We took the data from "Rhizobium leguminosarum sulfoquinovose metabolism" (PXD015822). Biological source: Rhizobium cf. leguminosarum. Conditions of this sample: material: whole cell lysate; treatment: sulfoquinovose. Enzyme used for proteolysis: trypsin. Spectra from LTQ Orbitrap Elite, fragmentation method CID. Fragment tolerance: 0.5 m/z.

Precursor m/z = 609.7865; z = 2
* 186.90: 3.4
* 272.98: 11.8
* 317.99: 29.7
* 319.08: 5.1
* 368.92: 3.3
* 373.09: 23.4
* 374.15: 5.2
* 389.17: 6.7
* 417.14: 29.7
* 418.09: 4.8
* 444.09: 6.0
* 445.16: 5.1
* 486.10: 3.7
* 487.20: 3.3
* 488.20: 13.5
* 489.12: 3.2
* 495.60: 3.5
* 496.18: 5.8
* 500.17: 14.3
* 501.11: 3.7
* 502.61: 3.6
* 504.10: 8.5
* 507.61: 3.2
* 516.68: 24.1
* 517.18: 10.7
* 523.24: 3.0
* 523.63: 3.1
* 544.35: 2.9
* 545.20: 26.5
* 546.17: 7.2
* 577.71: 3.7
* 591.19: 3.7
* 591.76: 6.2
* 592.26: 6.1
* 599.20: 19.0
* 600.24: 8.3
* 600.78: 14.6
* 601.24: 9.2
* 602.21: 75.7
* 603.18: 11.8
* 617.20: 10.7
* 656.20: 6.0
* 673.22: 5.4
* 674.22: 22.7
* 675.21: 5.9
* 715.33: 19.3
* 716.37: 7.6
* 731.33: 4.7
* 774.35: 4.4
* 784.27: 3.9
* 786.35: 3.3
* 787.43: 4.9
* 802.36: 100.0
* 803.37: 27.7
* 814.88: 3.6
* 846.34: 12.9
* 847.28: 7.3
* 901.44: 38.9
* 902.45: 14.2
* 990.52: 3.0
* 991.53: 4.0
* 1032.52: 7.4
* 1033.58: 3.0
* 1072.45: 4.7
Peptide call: DAMVSLGGDPEK
Certainty: 99%
Modifications: none
Elemental formula: C50H83N13O20S
Explained intensity: 81%
Measured neutral mass: 1217.558 Da
Ions assigned:
186.90 b2
317.99 b3
373.09 y3
374.15 y3 13C
389.17 a4
417.14 b4
418.09 b4 13C
486.10 b5-H2O
488.20 y4
489.12 y4 13C
504.10 b5
516.68 y10(2+)
545.20 y5
546.17 y5 13C
599.20 b6-H2O
600.24 b6-H2O 13C
600.78 precursor-H2O(2+)
602.21 y6
603.18 y6 13C
617.20 b6
656.20 b7-H2O
674.22 b7
675.21 b7 13C
715.33 y7
716.37 y7 13C
731.33 b8
784.27 y8-H2O
802.36 y8
803.37 y8 13C
846.34 b9
847.28 b9 13C
901.44 y9
902.45 y9 13C
1032.52 y10
1033.58 y10 13C
1072.45 b11